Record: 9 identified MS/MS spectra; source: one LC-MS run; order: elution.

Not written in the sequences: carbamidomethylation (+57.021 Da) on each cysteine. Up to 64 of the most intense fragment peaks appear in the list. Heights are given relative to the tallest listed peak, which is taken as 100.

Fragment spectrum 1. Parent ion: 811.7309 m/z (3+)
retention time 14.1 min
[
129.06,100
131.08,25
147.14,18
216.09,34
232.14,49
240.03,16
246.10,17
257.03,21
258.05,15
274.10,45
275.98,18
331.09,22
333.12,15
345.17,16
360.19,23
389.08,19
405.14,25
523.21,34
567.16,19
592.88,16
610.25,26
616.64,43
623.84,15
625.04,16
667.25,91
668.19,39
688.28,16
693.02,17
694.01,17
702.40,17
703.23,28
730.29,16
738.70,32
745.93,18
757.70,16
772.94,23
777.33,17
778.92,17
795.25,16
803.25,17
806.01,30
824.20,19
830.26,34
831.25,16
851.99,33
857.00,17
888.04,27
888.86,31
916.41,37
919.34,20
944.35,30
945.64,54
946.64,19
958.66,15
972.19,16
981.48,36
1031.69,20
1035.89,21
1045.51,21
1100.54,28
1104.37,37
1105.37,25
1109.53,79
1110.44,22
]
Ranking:
* SKEEQELIYEHQESLEKGEK | 99%
Protein match: GEO12024p1 (Dmel\CG15019, Q9VZC8)
Location: 66-85
Protein's organism: Drosophila melanogaster
Marked peaks: 147.14 (y1 +K), 275.98 (y2 +E), 333.12 (y3 +G), 919.34 (y8), 592.88 (y10++ +HQ), 738.70 (y12++ +YE), 795.25 (y13++ +I), 851.99 (y14++ +L), 916.41 (y15++ +E), 1045.51 (y17++ +EQ), 1109.53 (y18++ +E), 216.09 (b2 +SK), 345.17 (b3 +E), 129.06 (y1-H2O), 857.00 (b14-H2O++), 703.23 (y6 or a6), 806.01 (p-H2O+++)

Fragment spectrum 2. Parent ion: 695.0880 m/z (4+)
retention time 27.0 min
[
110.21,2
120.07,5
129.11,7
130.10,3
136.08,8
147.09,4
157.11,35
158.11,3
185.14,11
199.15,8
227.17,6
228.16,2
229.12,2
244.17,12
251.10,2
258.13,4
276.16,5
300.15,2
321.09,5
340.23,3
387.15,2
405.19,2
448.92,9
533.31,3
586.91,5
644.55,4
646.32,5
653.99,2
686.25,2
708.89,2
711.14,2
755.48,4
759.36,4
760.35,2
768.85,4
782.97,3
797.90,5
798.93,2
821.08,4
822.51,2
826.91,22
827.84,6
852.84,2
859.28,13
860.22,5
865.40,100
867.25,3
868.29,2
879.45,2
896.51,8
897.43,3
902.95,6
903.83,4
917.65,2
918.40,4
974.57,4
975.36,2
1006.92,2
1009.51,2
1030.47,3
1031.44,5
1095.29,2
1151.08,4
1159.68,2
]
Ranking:
* ALDSSYREEYFEDYLHLLKEEK | 99%
Protein match: Factor interacting with poly(A) polymerase 1 (Fip1, Q9VN31)
Location: 566-587
Protein's organism: Drosophila melanogaster
Marked peaks: 147.09 (y1 +K), 276.16 (y2 +E), 405.19 (y3 +E), 533.31 (y4 +K), 646.32 (y5 +L), 759.36 (y6 +L), 896.51 (y7 +H), 448.92 (y7++), 586.91 (y9++ +YL), 708.89 (y11++ +ED), 826.91 (y19+++), 865.40 (y20+++ +D), 185.14 (b2 +AL), 300.15 (b3 +D), 129.11 (y1-H2O), 258.13 (y2-H2O), 859.28 (y20-H2O+++), 157.11 (a2), 120.07 (immonium F), 136.08 (immonium Y), 760.35 (y6 13C), 897.43 (y7 13C)

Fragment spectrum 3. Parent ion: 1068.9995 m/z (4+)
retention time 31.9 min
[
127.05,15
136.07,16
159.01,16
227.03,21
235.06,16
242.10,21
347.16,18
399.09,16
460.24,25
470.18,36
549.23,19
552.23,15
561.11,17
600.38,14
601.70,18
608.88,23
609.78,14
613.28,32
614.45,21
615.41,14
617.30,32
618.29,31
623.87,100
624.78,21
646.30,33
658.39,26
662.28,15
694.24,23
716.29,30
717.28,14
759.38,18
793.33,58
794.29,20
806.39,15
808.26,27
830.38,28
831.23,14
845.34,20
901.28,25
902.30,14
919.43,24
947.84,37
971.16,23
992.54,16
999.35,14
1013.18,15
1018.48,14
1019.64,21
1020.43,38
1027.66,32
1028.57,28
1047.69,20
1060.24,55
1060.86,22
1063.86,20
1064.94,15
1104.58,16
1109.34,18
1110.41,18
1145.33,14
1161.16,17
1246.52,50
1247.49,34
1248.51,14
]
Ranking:
* LQSEVHVPEGGTVYDCVWYPHMNSLQPETCLWLATR | 90%
Protein match: Telomerase Cajal body protein 1 homolog (WDR79, Q6NL34)
Location: 230-265
Protein's organism: Drosophila melanogaster
Marked peaks: 347.16 (y3 +ATR), 460.24 (y4 +L), 646.30 (y5 +W), 759.38 (y6 +L), 919.43 (y7 +C), 1020.43 (y8 +T), 1246.52 (y10 +PE), 623.87 (y10++), 1027.66 (y17++), 1047.69 (y25+++), 242.10 (b2 +LQ), 694.24 (b6), 793.33 (b7 +V), 806.39 (b15++), 1110.41 (b19++), 136.07 (immonium Y), 159.01 (immonium W), 794.29 (b7 13C), 1247.49 (y10 13C)

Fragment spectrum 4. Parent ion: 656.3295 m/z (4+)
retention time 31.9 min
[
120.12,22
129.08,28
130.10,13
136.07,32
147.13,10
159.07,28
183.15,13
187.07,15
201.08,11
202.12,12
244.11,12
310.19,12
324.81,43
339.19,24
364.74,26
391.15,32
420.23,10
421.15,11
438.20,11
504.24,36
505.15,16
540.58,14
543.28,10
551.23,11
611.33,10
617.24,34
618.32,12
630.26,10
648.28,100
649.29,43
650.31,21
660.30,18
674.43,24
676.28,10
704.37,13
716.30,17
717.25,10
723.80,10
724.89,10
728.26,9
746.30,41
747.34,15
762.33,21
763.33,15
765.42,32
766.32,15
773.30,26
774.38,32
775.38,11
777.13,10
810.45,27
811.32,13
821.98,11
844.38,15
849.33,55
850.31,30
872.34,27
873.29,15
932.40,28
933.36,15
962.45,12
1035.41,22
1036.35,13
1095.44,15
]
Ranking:
* AGECTEEEVDKVVTIISNPLQYK | 99%
Marked peaks: 147.13 (y1 +K), 310.19 (y2 +Y), 438.20 (y3 +Q), 551.23 (y4 +L), 648.28 (y5 +P), 762.33 (y6 +N), 849.33 (y7 +S), 962.45 (y8 +I), 777.13 (b7), 674.43 (b12++), 723.80 (b13++ +V), 774.38 (b14++ +T), 421.15 (y3-NH3), 765.42 (b14-H2O++), 821.98 (b15-H2O++), 129.08 (b2 or y1-H2O), 324.81 (y5++ or b6++), 136.07 (immonium Y), 649.29 (y5 13C), 850.31 (y7 13C)

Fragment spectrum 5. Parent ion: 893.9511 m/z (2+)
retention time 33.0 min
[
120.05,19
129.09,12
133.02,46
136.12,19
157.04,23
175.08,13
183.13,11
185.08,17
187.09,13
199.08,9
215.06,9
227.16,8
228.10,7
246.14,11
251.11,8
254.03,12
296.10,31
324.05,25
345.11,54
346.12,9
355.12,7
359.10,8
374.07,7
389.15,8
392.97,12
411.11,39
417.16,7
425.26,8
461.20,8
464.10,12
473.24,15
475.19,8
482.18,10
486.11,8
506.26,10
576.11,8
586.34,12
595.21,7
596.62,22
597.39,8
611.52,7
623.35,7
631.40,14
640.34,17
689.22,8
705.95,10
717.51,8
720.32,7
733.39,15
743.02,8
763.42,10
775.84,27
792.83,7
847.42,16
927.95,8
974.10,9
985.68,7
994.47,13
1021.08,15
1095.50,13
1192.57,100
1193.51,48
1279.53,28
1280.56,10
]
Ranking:
* AICYSPTFNFLNLAR | 99%
Protein match: LD23158p (Dmel\CG2247, Q9VYW5)
Location: 761-775
Protein's organism: Drosophila melanogaster
Marked peaks: 175.08 (y1 +R), 246.14 (y2 +A), 359.10 (y3 +L), 473.24 (y4 +N), 586.34 (y5 +L), 733.39 (y6 +F), 847.42 (y7 +N), 994.47 (y8 +F), 1095.50 (y9 +T), 1192.57 (y10 +P), 1279.53 (y11 +S), 640.34 (y11++), 185.08 (b2 +AI), 345.11 (b3 +C), 595.21 (b5 +YS), 631.40 (y11-H2O++), 792.83 (y13-H2O++), 157.04 (a2 or y1-H2O), 120.05 (immonium F), 136.12 (immonium Y), 1193.51 (y10 13C), 1280.56 (y11 13C)

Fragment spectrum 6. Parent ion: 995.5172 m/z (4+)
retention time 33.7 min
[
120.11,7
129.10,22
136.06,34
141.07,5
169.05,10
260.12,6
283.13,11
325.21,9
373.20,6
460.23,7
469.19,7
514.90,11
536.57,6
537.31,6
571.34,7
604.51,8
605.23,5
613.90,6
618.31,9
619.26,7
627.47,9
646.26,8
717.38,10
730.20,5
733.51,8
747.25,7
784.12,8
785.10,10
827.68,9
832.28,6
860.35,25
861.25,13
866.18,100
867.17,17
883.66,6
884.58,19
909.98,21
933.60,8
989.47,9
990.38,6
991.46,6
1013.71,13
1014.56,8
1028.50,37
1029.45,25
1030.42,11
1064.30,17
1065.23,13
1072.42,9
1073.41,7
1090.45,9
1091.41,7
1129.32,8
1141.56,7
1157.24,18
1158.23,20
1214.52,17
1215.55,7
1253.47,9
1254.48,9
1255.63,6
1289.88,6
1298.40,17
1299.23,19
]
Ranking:
* IKDEFNLETYMPANGETCVISTPVKIPVDASVSLLK | 99%
Protein match: Integrator complex subunit 11 (IntS11, Q9VAH9)
Location: 427-462
Protein's organism: Drosophila melanogaster
Marked peaks: 260.12 (y2 +LK), 373.20 (y3 +L), 460.23 (y4 +S), 646.26 (y6 +SV), 717.38 (y7 +A), 832.28 (y8 +D), 1028.50 (y10 +PV), 514.90 (y10++), 1141.56 (y11 +I), 571.34 (y11++), 733.51 (y14++ +PVK), 784.12 (y15++ +T), 933.60 (y18++ +VIS), 1013.71 (y19++ +C), 1064.30 (y20++ +T), 1157.24 (y22++ +GE), 1214.52 (y23++ +N), 1298.40 (y25++ +PA), 866.18 (y25+++), 747.25 (b6), 860.35 (b7 +L), 989.47 (b8 +E), 1090.45 (b9 +T), 1253.47 (b10 +Y), 627.47 (b10++), 129.10 (y1-H2O), 469.19 (b4-NH3), 730.20 (b6-NH3), 605.23 (a5), 827.68 (y16++ or y24-H2O+++), 1072.42 (b9-H2O or y30-H2O+++), 120.11 (immonium F), 136.06 (immonium Y), 861.25 (b7 13C), 990.38 (b8 13C), 1029.45 (y10 13C), 1091.41 (b9 13C)

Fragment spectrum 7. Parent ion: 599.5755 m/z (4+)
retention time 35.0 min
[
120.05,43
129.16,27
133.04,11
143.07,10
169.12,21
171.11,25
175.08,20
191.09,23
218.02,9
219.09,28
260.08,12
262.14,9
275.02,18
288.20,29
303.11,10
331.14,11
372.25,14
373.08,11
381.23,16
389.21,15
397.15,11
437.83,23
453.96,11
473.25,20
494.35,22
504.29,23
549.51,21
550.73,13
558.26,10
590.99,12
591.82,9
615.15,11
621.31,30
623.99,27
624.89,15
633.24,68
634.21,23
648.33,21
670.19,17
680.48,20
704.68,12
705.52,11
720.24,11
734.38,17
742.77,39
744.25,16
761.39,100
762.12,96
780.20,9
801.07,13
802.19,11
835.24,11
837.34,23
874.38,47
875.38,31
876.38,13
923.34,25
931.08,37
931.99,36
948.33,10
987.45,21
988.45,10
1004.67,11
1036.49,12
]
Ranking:
* LGGCFPYKIIMQILQCGIKR | 99%
Protein match: Integrator complex subunit 5 (omd, Q9VFS6)
Location: 201-220
Protein's organism: Drosophila melanogaster
Marked peaks: 175.08 (y1 +R), 303.11 (y2 +K), 473.25 (y4 +GI), 633.24 (y5 +C), 381.23 (y6++ +Q), 874.38 (y7 +L), 437.83 (y7++), 987.45 (y8 +I), 494.35 (y8++), 558.26 (y9++ +Q), 623.99 (y10++ +M), 680.48 (y11++ +I), 801.07 (y13++ +KI), 931.08 (y15++ +PY), 1004.67 (y16++ +F), 742.77 (y18+++ +GC), 171.11 (b2 +LG), 923.34 (b8), 1036.49 (b9 +I), 704.68 (b12++ +IMQ), 744.25 (y6-NH3), 143.07 (a2), 761.39 (y6 or b13++), 120.05 (immonium F), 634.21 (y5 13C), 875.38 (y7 13C), 988.45 (y8 13C)

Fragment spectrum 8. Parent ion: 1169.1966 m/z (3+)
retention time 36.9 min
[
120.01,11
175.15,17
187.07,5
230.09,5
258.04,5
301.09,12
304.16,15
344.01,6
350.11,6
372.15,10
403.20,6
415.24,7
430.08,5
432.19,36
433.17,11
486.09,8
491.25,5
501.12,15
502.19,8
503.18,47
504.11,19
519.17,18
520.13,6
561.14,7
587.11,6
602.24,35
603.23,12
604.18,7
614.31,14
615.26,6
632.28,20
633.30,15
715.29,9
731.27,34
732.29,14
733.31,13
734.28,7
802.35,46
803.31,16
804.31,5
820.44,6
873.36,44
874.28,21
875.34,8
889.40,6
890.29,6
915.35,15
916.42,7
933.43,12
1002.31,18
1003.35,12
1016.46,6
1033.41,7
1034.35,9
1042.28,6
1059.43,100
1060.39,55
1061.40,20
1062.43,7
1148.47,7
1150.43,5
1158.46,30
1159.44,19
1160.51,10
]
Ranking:
* ATGAAFITSLTNMDGEESFDASMVGEAAEVAQER | 99%
Protein match: T-complex protein 1 subunit alpha (CCT1, P12613)
Location: 325-358
Protein's organism: Drosophila melanogaster
Marked peaks: 175.15 (y1 +R), 304.16 (y2 +E), 432.19 (y3 +Q), 503.18 (y4 +A), 602.24 (y5 +V), 731.27 (y6 +E), 802.35 (y7 +A), 873.36 (y8 +A), 1002.31 (y9 +E), 1059.43 (y10 +G), 1158.46 (y11 +V), 230.09 (b3 +ATG), 301.09 (b4 +A), 372.15 (b5 +A), 519.17 (b6 +F), 632.28 (b7 +I), 820.44 (b9 +TS), 933.43 (b10 +L), 1034.35 (b11 +T), 1148.47 (b12 +N), 486.09 (y4-NH3), 501.12 (b6-H2O), 614.31 (b7-H2O), 715.29 (b8-H2O), 915.35 (b10-H2O), 1016.46 (b11-H2O), 491.25 (a6), 120.01 (immonium F), 433.17 (y3 13C), 504.11 (y4 13C), 520.13 (b6 13C), 603.23 (y5 13C), 615.26 (b7-H2O 13C), 732.29 (y6 13C), 803.31 (y7 13C), 874.28 (y8 13C), 916.42 (b10-H2O 13C), 1003.35 (y9 13C), 1060.39 (y10 13C), 1159.44 (y11 13C)

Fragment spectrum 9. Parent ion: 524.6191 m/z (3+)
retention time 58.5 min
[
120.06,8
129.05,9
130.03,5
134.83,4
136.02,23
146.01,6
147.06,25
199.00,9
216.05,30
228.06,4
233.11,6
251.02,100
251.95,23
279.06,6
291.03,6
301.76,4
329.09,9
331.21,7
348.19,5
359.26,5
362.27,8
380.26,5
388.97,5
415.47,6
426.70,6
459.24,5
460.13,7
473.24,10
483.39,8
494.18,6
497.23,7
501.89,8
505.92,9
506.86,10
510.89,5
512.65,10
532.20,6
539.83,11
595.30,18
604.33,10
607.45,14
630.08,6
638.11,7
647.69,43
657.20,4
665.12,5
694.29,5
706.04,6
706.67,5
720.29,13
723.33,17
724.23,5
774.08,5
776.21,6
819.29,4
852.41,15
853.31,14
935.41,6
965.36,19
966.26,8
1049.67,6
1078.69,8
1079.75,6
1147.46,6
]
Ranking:
* DYSQLLEHLNLVK | 99%
Protein match: Integrator complex subunit 6 (IntS6, Q9W485)
Location: 1214-1226
Protein's organism: Drosophila melanogaster
Marked peaks: 147.06 (y1 +K), 359.26 (y3 +LV), 473.24 (y4 +N), 723.33 (y6 +HL), 362.27 (y6++), 852.41 (y7 +E), 426.70 (y7++), 483.39 (y8++ +L), 1078.69 (y9 +L), 539.83 (y9++), 604.33 (y10++ +Q), 647.69 (y11++ +S), 279.06 (b2 +DY), 494.18 (b4 +SQ), 720.29 (b6 +LL), 607.45 (b10++), 129.05 (y1-H2O), 228.06 (y2-H2O), 251.02 (a2), 595.30 (y10-NH3++ or y10-H2O++), 136.02 (immonium Y), 724.23 (y6 13C), 1079.75 (y9 13C)

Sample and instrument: Organisms in this study: Drosophila melanogaster and Homo sapiens. Recorded for this sample: strain: S2. Digestion enzyme: trypsin. Acquired on Orbitrap Fusion. Fragment masses are of low resolution, good to about 0.5 m/z.